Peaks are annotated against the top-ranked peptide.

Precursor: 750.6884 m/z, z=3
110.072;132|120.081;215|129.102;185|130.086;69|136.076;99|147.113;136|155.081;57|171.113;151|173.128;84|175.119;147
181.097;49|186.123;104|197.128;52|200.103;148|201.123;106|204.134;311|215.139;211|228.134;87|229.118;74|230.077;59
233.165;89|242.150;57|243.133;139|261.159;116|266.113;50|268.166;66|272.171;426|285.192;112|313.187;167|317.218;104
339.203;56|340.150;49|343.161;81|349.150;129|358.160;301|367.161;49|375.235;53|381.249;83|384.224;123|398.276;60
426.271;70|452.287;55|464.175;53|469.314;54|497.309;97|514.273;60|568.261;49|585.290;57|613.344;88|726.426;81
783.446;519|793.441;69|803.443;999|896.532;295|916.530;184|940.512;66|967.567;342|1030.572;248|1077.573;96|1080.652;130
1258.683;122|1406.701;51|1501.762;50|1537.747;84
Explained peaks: H immonium (110.072), F immonium (120.081), y1-H2O (129.102), y1-NH3 (130.086), y1 (147.113), y2-H2O (186.123), y2 (204.134), b3-H2O (266.113), y3 (317.218), b4-H2O (367.161), y7 (793.441), y8 (940.512), y9 (1077.573), y12 (1406.701), y13 (1537.747)
Potential peptides:
- EGPTDNVMNNTHFSFELIGK (90%)
Mods: none
Share of listed intensity explained: 20%
Bond coverage: 8 of 19
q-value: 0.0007
Precursor neutral mass: 2249.043 Da
Stretches of unproven order: E1-V7, N9-T11, S14-L17

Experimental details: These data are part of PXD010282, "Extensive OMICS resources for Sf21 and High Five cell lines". Organisms in this study: Spodoptera frugiperda and Trichoplusia ni. Experimental condition: strain: Sf21; material: cells; extract: tryptic peptides, high pH reversed-phase prefractionated; method: MaxQuant Andromeda peak list, HCD FTMS. Protein digestion was performed with trypsin. The peak lists were processed by MaxQuant, which moves fragments of known charge to their 1+ m/z.